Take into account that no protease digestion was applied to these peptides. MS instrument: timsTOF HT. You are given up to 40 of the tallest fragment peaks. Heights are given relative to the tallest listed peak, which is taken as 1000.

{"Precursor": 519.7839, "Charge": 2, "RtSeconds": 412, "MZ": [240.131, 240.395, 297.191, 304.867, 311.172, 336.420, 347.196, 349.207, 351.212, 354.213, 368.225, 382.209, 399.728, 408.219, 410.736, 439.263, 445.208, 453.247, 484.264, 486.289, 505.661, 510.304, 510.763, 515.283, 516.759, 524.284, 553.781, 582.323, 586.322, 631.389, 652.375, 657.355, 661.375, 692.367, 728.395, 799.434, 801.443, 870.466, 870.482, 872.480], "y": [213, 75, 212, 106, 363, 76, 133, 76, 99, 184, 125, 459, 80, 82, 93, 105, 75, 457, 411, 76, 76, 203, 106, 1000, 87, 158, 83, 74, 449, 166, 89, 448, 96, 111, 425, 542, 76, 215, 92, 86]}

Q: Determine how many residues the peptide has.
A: The peptide is 12 residues long.

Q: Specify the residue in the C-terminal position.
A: That is glutamate (E).

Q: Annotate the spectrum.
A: 347.196 [y3], 515.283 [y5], 586.322 [y6], 657.355 [y7], 728.395 [y8], 799.434 [y9], 870.466 [y10], 484.264 [y11^2], 240.131 [b3], 311.172 [b4], 382.209 [b5], 453.247 [b6], 524.284 [b7], 692.367 [b9], 410.736 [b10^2], 354.213 [a5], 297.191 [PAK internal]

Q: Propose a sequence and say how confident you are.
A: APAAAAAPAKAE, confident

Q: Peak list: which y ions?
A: y3, y5, y6, y7, y8, y9, y10 and y11.

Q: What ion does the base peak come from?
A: What appears at m/z 515.283 is y5, namely the last 5 residues (PAKAE), charge 1+.

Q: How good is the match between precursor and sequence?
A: Error +2.6 ppm vs. calculated m/z 519.7826.